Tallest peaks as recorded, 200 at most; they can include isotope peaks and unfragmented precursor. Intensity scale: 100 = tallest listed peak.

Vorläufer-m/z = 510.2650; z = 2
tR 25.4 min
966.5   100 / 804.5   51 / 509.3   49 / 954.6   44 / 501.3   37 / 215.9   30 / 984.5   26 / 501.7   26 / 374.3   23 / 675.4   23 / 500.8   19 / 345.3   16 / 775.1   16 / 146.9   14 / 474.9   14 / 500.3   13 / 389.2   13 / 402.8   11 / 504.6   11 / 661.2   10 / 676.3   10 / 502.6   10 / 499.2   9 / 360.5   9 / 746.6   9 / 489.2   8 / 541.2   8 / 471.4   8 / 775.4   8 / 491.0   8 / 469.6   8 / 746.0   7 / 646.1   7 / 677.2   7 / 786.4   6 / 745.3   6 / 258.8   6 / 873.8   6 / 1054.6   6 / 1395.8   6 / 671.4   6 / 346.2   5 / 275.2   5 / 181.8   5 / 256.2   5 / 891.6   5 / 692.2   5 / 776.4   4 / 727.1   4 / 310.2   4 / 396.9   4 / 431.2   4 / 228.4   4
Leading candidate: SQEWDVKK (confidence 0.99)
PTMs: none | Elemental formula: C45H70N12O15 | Calculated monoisotopic mass: 1018.5084 Da | Matched intensity: 34% | Organism: Desulfonema magnum | Observed mass: 1018.515 Da
Ion assignments: 804.5 y6 | 501.3 precursor-H2O^2 | 215.9 b2 | 374.3 y3 | 675.4 y5 | 345.3 b3 | 146.9 y1 | 402.8 y6^2 | 676.3 y5 isotope | 489.2 y4 | 471.4 y4-H2O | 646.1 b5 | 786.4 y6-H2O | 745.3 b6 | 275.2 y2 | 727.1 b6-H2O

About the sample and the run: The sample comes from Desulfonema magnum str. Montpellier. Cell pellets lysed in urea/thiourea buffer, reduced, alkylated, in-solution trypsin digest (1 µg); nanoLC trap-column with 25 cm C18 column, 240 min gradient; captive spray ESI, amaZon speed ETD ion trap, positive mode, top-20 MS/MS. Recorded for this sample: material: cells; medium: propionate; extract: whole-cell lysate, in-solution tryptic digest (shotgun). enzyme=trypsin. Instrument = Bruker Daltonics amaZon series. Low-resolution MS/MS; allow 0.5 m/z on fragment masses.